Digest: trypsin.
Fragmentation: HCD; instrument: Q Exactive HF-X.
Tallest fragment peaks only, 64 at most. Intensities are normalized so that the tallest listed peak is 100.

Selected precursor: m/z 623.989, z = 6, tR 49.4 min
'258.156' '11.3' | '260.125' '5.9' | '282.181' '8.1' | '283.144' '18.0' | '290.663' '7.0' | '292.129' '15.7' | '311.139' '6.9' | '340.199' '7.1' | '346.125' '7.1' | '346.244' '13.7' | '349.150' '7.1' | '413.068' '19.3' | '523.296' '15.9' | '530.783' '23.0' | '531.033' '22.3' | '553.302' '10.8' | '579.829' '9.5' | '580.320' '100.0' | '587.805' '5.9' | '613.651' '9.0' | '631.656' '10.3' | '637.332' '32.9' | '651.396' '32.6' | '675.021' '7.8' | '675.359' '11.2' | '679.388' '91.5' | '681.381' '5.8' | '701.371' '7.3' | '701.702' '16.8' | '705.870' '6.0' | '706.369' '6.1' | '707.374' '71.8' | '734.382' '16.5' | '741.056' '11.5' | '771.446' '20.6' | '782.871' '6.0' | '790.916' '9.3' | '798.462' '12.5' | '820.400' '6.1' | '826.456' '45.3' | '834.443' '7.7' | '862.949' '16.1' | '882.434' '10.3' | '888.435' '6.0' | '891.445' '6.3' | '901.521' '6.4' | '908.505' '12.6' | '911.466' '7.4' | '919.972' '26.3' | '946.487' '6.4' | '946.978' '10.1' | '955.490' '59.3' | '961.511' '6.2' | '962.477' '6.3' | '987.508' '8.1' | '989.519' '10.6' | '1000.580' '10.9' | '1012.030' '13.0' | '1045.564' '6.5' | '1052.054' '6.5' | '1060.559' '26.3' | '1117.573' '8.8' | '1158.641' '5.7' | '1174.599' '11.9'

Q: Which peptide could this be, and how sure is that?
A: RTPPAGVFYQGWSATPIANGSLGHDIHHPRGDAKK (99%)

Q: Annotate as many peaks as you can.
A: [(258.156, "b2"), (260.125, "int SAT"), (282.181, "int PIA"), (283.144, "int FY-CO"), (290.663, "b6++"), (292.129, "int YQ"), (311.139, "int FY"), (340.199, "b7++"), (346.244, "y3"), (349.150, "int YQG"), (523.296, "b5"), (579.829, "y10++"), (580.320, "b6"), (587.805, "b11++"), (613.651, "y17+++"), (651.396, "a7"), (675.021, "y19+++"), (675.359, "y19+++ isotope"), (679.388, "b7"), (705.870, "y12++"), (706.369, "y12++ isotope"), (707.374, "y20+++"), (734.382, "y13++"), (741.056, "y21+++"), (771.446, "y7"), (790.916, "y14++"), (798.462, "a8"), (826.456, "b8"), (834.443, "y15++"), (862.949, "y16++"), (908.505, "y8"), (911.466, "y17-NH3++"), (919.972, "y17++"), (946.487, "y18-H2O++"), (946.978, "y18-NH3++"), (955.490, "y18++"), (989.519, "b9"), (1012.030, "y19++"), (1045.564, "y9"), (1052.054, "y20-NH3++"), (1060.559, "y20++"), (1117.573, "b10"), (1158.641, "y10"), (1174.599, "b11")]

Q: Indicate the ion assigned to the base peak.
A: The ion at m/z 580.320 is b6, corresponding to the first 6 residues (RTPPAG), charge 1+.